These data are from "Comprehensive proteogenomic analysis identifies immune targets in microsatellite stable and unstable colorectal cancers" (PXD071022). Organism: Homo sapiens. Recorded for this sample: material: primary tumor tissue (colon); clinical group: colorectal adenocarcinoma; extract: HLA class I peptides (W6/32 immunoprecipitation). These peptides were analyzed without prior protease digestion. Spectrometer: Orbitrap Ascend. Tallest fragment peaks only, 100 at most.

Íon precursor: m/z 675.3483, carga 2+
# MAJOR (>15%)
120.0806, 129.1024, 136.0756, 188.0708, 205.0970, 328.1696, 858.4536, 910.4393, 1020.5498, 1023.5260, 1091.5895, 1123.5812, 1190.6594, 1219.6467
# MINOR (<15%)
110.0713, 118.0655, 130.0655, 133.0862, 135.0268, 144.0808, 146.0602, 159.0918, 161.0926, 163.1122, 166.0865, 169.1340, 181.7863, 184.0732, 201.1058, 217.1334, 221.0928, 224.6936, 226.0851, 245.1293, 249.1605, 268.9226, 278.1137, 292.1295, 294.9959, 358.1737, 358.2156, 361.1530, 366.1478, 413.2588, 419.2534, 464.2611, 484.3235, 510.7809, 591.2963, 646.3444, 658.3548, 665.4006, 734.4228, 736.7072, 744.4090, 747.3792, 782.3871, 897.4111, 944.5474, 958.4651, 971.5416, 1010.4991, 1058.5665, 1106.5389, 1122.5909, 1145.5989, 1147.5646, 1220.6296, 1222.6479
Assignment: RTLLMENISSW (probable)
Mods: none
Explained intensity: 15%
Bond coverage: 6 of 10
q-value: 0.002
Protein: SH3 domain-binding protein 4 (SH3BP4, Q9P0V3)
Position in protein: 759-769
Residues whose order the peaks leave open: R1-L4, M5-E6
Peak assignments:
imm. W: 159.0918
y1: 205.0970
y2: 292.1295
y3-H2O: 361.1530
b4: 484.3235
b6: 744.4090
b7: 858.4536
b8: 971.5416
b9: 1058.5665
b10: 1145.5989